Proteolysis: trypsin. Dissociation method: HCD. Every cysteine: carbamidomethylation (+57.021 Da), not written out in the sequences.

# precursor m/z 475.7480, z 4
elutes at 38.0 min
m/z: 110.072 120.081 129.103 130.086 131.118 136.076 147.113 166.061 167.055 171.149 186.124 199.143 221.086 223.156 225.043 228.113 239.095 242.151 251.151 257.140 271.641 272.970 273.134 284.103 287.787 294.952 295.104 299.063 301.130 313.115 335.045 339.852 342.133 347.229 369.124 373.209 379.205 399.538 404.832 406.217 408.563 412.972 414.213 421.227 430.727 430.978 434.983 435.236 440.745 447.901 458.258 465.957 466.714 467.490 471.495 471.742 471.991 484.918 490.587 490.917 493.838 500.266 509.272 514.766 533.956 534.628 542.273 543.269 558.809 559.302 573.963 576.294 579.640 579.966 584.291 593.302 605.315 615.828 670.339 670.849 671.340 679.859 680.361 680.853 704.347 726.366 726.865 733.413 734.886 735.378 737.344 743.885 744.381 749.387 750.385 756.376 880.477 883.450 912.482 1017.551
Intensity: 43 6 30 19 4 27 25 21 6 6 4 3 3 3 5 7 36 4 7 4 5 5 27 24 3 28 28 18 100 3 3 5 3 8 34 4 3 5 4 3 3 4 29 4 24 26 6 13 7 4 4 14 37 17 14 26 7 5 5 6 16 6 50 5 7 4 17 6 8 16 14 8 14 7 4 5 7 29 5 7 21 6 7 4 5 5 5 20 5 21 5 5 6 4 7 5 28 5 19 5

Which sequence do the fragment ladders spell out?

In neutral form, the 4+ precursor at m/z 475.7480 has a mass of 1898.963 Da.

Take water plus a proton (19.018) as the start and read the y series from the C-terminus:
y1 147.113: +128.095 = K
y3 347.229: +200.116 = a gap that fits L/I + S, or T + V (order open)
y5 605.315: +258.086 = maybe E + E
y6 733.413: +128.098 = K
y7 880.477: +147.064 = F
y8 1017.551: +137.074 = H
Subtracting the last y ion from MH+: 882.42 = a stretch that the mass alone does not identify

b ions: N-terminus first, starting mass one proton (1.007):
b2 301.130: +300.123 = a gap that fits H + Y, or N + W (order open)
b3 414.213: +113.083 = L/I
b4 542.273: +128.060 = Q
b5 670.339: +128.066 = Q
b7 883.450: +213.111 = a gap that fits G + R, or N + V (order open)

That gives [gap 300.123]LQQ[gap 213.111]HFK[gap 258.086][gap 200.116]K; these steps do not settle the rest. L = Leu or Ile.

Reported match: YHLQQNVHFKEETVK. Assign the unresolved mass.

YH weighs 300.122, for the gap of 300.123.
NV weighs 213.111, for the gap of 213.111.
EE weighs 258.085, for the gap of 258.086.
TV weighs 200.116, for the gap of 200.116.
The whole peptide comes to 1898.964 Da, against 1898.963 measured.

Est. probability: 99%
Fragment annotation:
y1 +K: 147.11
y3 +TV: 347.23
y5 +EE: 605.32
y6 +K: 733.41
y7 +F: 880.48
y7²⁺: 440.75
y8 +H: 1017.55
y8²⁺: 509.27
y8³⁺: 339.85
y9²⁺ +V: 558.81
y10²⁺ +N: 615.83
y11²⁺ +Q: 679.86
y12²⁺ +Q: 743.89
y13³⁺ +L: 533.96
y14³⁺ +H: 579.64
y14⁴⁺: 434.98
b2 +YH: 301.13
b3 +L: 414.21
b4 +Q: 542.27
b4²⁺: 271.64
b5 +Q: 670.34
b7 +NV: 883.45
b9²⁺ +HF: 584.29
y1-H2O: 129.10
y1-NH3: 130.09
y4-H2O: 458.26
y8-H2O²⁺: 500.27
y11-H2O²⁺: 670.85
y11-NH3²⁺: 671.34
y12-H2O²⁺: 734.89
y12-NH3²⁺: 735.38
b11-NH3²⁺: 704.35
a2: 273.13
prec-NH3⁴⁺: 471.50
internal HL-CO: 223.16
internal LQ: 242.15
internal HL: 251.15
immonium H: 110.07
immonium F: 120.08
immonium Y: 136.08
prec-NH3⁴⁺+i: 471.74
prec-NH3⁴⁺+2i: 471.99
y11²⁺+i: 680.36
y12²⁺+i: 744.38